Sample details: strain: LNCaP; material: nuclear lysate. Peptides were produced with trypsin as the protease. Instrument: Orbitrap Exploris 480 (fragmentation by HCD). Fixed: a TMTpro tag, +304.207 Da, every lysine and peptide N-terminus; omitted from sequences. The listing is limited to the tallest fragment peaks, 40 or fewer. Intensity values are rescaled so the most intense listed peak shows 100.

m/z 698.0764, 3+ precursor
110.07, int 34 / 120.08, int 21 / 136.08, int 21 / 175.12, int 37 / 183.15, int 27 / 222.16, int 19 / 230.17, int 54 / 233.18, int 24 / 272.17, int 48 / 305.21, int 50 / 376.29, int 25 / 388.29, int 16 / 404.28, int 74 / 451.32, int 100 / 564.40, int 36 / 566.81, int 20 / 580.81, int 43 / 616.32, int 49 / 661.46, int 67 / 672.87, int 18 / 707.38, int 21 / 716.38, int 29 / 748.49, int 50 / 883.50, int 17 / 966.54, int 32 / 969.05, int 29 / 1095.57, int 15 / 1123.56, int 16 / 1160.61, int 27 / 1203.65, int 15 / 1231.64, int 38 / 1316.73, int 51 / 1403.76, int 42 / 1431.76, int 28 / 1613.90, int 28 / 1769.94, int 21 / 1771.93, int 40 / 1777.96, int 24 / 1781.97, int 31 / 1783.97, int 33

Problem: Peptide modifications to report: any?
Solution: No, none.

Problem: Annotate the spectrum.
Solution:
- 451.32: y1
- 564.40: y2
- 661.46: y3
- 748.49: y4
- 404.28: b1
- 1160.61: b7
- 580.81: b7^2
- 1231.64: b8
- 616.32: b8^2
- 672.87: b9^2
- 1431.76: b10
- 716.38: b10^2
- 883.50: b5-NH3
- 707.38: b10-H2O^2
- 376.29: a1
- 1203.65: a8
- 1403.76: a10
- 305.21: tag ion

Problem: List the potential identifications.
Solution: VPRENMEAISPLK [99%]

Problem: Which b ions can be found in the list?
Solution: b1, b7, b8, b9 and b10.